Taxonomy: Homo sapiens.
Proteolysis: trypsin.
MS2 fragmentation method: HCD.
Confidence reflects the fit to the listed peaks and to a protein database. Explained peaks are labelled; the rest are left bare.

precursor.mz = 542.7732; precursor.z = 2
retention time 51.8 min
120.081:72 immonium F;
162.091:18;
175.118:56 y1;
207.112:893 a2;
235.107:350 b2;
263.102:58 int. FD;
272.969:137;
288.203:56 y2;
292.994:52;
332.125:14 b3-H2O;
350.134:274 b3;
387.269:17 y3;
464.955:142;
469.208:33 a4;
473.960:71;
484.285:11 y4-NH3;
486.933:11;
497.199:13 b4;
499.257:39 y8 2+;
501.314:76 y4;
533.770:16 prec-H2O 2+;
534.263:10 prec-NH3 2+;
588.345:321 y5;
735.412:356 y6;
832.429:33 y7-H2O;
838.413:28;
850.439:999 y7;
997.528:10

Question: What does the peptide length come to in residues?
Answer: It has 9 residues.

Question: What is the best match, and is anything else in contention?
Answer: SFDFSNVLR (confidence 99%)

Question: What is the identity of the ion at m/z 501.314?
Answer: The ion at m/z 501.314 is y4, corresponding to the last 4 residues (NVLR), charge 1+.